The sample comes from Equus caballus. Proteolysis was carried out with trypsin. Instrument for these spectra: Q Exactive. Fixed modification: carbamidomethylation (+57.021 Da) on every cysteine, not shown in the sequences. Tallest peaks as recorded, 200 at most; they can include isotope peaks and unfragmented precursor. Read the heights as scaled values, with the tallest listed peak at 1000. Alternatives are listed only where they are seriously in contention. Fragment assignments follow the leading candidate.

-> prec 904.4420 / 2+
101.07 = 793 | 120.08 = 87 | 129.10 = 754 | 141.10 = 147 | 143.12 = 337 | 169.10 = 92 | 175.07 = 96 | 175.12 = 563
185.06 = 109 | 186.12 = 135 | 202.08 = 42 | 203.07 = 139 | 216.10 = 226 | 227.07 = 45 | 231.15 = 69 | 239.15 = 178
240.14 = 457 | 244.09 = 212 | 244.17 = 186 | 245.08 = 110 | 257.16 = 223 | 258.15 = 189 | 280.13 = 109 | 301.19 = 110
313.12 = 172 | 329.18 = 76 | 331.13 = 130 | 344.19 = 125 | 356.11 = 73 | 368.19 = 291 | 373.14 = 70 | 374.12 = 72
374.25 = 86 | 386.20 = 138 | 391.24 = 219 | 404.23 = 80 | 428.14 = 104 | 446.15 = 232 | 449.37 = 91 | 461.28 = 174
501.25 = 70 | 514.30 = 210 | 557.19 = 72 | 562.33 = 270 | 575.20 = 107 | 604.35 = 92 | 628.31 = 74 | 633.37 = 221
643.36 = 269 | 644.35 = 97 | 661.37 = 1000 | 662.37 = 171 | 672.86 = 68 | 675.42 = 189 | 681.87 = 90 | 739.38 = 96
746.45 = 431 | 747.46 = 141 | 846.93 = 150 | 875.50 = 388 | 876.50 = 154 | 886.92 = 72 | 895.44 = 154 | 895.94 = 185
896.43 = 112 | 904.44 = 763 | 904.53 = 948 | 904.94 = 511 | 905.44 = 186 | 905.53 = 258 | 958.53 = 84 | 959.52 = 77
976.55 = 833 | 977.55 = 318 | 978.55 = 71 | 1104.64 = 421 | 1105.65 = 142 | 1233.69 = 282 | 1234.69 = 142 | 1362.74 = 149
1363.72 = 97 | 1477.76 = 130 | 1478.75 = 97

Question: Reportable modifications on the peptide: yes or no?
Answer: Negative.

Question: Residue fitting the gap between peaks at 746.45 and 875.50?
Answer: A gap of 129.05 fits glutamate (E), residue mass 129.04.

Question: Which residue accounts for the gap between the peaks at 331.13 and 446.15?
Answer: Gap 115.02: aspartate (D), residue mass 115.03.

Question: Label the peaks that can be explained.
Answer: y1 175.12, y3 374.25, y4 461.28, y5 562.33, y6 675.42, y7 746.45, y8 875.50, y9 976.55, y10 1104.64, y11 1233.69, y12 1362.74, y12²⁺ 681.87, y13 1477.76, y13²⁺ 739.38, y15²⁺ 846.93, b2 203.07, b3 331.13, b4 446.15, b5 575.20, y9-H2O 958.53, y9-NH3 959.52, y12-H2O²⁺ 672.86, b2-H2O 185.06, b3-H2O 313.12, b4-H2O 428.14, b5-H2O 557.19, a2 175.07, p-H2O²⁺ 895.44, p²⁺ 904.44, SQ internal 216.10, DE-H2O internal 227.07, EK-H2O internal 240.14, QD internal 244.09, DE internal 245.08, EK internal 258.15, DEE-H2O internal 356.11, QDE internal 373.14, DEE internal 374.12, imm Q 101.07, y7 isotope 747.46, y8 isotope 876.50, p-H2O²⁺ isotope 895.94, p-H2O²⁺ 2nd isotope 896.43, p²⁺ isotope 904.94, p²⁺ 2nd isotope 905.44, y9 isotope 977.55, y9 2nd isotope 978.55, y10 isotope 1105.65, y11 isotope 1234.69, y13 isotope 1478.75

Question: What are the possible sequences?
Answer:
  DSQDEEKTEALTSAKR (confident, 99%)